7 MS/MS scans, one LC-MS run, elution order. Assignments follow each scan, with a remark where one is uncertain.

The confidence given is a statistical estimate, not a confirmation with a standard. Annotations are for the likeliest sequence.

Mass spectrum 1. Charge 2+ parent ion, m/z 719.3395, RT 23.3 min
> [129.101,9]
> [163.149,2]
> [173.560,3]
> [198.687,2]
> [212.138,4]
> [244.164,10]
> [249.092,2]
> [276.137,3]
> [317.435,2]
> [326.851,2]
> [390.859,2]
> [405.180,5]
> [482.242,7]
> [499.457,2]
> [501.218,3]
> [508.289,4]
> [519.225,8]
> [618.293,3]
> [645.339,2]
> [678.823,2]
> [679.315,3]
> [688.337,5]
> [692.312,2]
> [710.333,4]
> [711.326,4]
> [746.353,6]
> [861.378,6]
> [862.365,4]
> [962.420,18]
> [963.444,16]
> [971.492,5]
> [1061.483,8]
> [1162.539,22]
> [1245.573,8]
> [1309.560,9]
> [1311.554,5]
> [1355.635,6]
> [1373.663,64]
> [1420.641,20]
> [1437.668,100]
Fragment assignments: [(244.164, "y2 +PK"), (405.180, "y3 +C[+58.0055]"), (519.225, "y4 +N"), (618.293, "y5 +V"), (746.353, "y6 +Q"), (861.378, "y7 +D"), (962.420, "y8 +T"), (1061.483, "y9 +V"), (1162.539, "y10 +T"), (1309.560, "y11 +M[+15.9949]"), (276.137, "b2 +KM[+15.9949]"), (129.101, "y1-H2O"), (1245.573, "y11-CH4SO"), (212.138, "b2-CH4SO"), (710.333, "prec-H2O++"), (1437.668, "prec")]
Peptide call: KM[+15.9949]TVTDQVNC[+58.0055]PK [0.90]
Protein match: Apolipoprotein D (APOD, P05090)
Precursor neutral mass: 1436.664 Da

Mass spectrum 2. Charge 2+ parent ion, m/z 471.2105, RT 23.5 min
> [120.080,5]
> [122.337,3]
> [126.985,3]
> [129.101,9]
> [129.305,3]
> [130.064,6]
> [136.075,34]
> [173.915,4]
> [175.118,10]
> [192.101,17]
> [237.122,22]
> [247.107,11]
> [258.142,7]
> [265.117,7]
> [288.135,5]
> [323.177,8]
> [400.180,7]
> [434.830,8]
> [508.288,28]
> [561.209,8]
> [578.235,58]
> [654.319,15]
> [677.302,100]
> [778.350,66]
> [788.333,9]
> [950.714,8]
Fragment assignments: [(175.118, "y1 +R"), (578.235, "y4 +NQC[+58.0055]"), (677.302, "y5 +V"), (778.350, "y6 +T"), (265.117, "b2 +YT"), (561.209, "y4-NH3"), (247.107, "b2-H2O"), (237.122, "a2"), (136.075, "imm Y")]
Peptide call: YTVNQC[+58.0055]R [0.90]
Protein match: Ceruloplasmin (CP, P00450)
Precursor neutral mass: 940.406 Da

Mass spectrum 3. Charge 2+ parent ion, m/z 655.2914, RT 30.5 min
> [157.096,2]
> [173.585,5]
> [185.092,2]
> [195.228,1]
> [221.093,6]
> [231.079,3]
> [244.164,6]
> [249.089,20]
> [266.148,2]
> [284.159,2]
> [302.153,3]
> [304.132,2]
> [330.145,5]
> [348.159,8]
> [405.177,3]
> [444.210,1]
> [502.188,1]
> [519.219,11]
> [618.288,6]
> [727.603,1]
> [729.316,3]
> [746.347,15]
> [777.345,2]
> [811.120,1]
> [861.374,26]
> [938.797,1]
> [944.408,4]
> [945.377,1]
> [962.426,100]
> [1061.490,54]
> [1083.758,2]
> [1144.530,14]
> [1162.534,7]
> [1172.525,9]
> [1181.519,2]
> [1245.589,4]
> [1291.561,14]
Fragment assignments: [(244.164, "y2 +PK"), (405.177, "y3 +C[+58.0055]"), (519.219, "y4 +N"), (618.288, "y5 +V"), (746.347, "y6 +Q"), (861.374, "y7 +D"), (962.426, "y8 +T"), (1061.490, "y9 +V"), (1162.534, "y10 +T"), (249.089, "b2 +M[+15.9949]T"), (348.159, "b3 +V"), (729.316, "y6-NH3"), (944.408, "y8-H2O"), (1144.530, "y10-H2O"), (185.092, "b2-CH4SO"), (231.079, "b2-H2O"), (284.159, "b3-CH4SO"), (330.145, "b3-H2O"), (221.093, "a2"), (444.210, "internal VTDQ")]
Peptide call: M[+15.9949]TVTDQVNC[+58.0055]PK [0.90]
Protein match: Apolipoprotein D (APOD, P05090)
Precursor neutral mass: 1308.568 Da

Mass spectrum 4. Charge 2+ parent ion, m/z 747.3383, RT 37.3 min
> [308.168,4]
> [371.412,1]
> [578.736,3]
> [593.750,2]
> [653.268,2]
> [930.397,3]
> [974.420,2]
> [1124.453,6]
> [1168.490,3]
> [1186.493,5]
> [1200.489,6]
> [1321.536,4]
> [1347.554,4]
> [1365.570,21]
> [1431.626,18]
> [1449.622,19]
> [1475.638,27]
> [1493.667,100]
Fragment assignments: none made
Peptide call: no confident match
Precursor neutral mass: 1492.662 Da

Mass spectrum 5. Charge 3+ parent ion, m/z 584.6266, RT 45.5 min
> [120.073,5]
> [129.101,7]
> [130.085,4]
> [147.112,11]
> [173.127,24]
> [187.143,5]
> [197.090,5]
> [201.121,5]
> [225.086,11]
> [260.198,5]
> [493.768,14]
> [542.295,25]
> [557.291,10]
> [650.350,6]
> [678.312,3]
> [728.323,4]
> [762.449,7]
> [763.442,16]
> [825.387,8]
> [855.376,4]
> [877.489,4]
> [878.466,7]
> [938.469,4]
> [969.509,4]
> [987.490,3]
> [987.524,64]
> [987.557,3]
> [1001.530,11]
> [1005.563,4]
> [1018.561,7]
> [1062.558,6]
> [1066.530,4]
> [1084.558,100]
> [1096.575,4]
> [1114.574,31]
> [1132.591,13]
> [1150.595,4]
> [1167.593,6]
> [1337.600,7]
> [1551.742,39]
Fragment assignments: [(147.112, "y1 +K"), (1062.558, "y9"), (1337.600, "y11 +NC[+58.0055]"), (1551.742, "y13 +TI"), (201.121, "b2 +TV"), (129.101, "y1-H2O"), (130.085, "y1-NH3"), (173.127, "a2")]
Peptide call: TVTINC[+58.0055]PFKTENAQK [0.90]
Protein match: Polymeric immunoglobulin receptor (PIGR, P01833)
Precursor neutral mass: 1750.858 Da

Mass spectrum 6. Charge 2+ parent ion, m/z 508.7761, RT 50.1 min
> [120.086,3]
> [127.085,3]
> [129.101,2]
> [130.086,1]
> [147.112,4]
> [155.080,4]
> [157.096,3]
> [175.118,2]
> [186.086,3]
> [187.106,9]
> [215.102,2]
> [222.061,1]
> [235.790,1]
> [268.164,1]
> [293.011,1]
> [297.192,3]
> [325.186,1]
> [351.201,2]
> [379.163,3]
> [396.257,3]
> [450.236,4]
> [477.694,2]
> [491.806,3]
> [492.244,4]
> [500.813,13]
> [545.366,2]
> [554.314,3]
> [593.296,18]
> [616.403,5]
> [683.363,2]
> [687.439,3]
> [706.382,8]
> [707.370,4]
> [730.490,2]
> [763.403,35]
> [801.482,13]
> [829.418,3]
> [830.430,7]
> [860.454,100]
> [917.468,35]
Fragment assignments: [(147.112, "y1 +K"), (379.163, "y3 +C[+58.0055]A"), (492.244, "y4 +L"), (593.296, "y5 +T"), (706.382, "y6 +L"), (763.403, "y7 +G"), (860.454, "y8 +P"), (917.468, "y9 +G"), (157.096, "b2 +VG"), (130.086, "y1-NH3"), (450.236, "y9-H2O++"), (129.101, "a2"), (127.085, "internal GP-CO"), (155.080, "internal GP"), (268.164, "internal PGL"), (325.186, "internal GPGL")]
Peptide call: VGPGLTLC[+58.0055]AK [0.90]
Protein match: Napsin-A (NAPSA, O96009)
Precursor neutral mass: 1015.538 Da

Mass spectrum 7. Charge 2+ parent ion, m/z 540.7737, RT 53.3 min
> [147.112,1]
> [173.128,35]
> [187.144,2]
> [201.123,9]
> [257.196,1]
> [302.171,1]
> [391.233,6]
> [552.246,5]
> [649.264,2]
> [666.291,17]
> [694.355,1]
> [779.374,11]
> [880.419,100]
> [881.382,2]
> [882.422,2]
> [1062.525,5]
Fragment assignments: [(147.112, "y1 +K"), (391.233, "y3 +PF"), (552.246, "y4 +C[+58.0055]"), (666.291, "y5 +N"), (779.374, "y6 +I"), (880.419, "y7 +T"), (201.123, "b2 +TV"), (302.171, "b3 +T"), (649.264, "y5-NH3"), (173.128, "a2")]
Peptide call: TVTINC[+58.0055]PFK [0.90]
Protein match: Polymeric immunoglobulin receptor (PIGR, P01833)
Precursor neutral mass: 1079.533 Da

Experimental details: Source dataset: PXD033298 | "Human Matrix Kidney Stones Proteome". Sample origin: Homo sapiens. Proteomic characterisation of human kidney matrix stones to describe their protein composition. Three stones from patients with nephrolithiasis were each analysed in up to three technical replicate LC-MS/MS runs, without a comparison group. Stones ground on dry ice, extracted in guanidine HCl/EDTA, FASP with trypsin digestion, C18 and SDB-RPS StageTip cleanup; nanoLC-MS/MS on Orbitrap Fusion, EasySpray C18, positive mode DDA top 20 HCD. Conditions of this sample: material: kidney matrix stone; clinical group: nephrolithiasis; extract: guanidine HCl/EDTA protein extract, tryptic digest. Protein cleavage by trypsin. The instrument was Orbitrap Fusion.